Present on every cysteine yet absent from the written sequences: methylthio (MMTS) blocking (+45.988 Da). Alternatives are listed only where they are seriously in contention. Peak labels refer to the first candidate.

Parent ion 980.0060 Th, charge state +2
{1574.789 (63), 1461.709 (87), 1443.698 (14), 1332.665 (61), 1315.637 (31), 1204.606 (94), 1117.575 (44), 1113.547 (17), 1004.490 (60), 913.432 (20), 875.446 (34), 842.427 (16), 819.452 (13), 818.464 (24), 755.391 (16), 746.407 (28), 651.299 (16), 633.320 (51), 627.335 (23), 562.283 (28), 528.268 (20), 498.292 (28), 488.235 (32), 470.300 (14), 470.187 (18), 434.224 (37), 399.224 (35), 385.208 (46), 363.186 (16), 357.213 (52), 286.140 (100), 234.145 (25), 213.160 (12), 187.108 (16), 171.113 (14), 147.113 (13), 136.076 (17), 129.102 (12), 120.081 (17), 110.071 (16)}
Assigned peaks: y1-H2O at 129.102 | y1 at 147.113 | b2 at 171.113 | int VL at 213.160 | y2 at 234.145 | b3 at 286.140 | a4 at 357.213 | y3 at 363.186 | b4 at 385.208 | int ADVL at 399.224 | y4 at 434.224 | a5 at 470.300 | b5 at 498.292 | y5 at 562.283 | b6 at 627.335 | y6 at 633.320 | y7 at 746.407 | b7 at 755.391 | b8 at 842.427 | y8 at 875.446 | y9 at 1004.490 | y10 at 1117.575 | y11 at 1204.606 | y12-NH3 at 1315.637 | y12 at 1332.665 | y13-H2O at 1443.698 | y13 at 1461.709 | y14 at 1574.789
Ranked matches:
1) VADVLEQSLEELAQAESK (99%)
PTMs: none
Formula: C83H139N21O33
Monoisotopic mass: 1957.9844 Da
Precursor mass error: +6.6 ppm
Bonds covered: 16 of 17
Observed mass: 1957.997 Da
Order taken from the database: V1-A2

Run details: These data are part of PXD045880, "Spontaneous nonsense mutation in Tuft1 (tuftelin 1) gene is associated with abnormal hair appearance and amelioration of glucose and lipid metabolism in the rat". The sample under study is from Rattus norvegicus. Recorded for this sample: strain: BXH6 recombinant inbred; material: liver; genotype: wild type. The peptides come from proteins digested with trypsin. Recorded with HCD fragmentation (instrument: Orbitrap Exploris 480).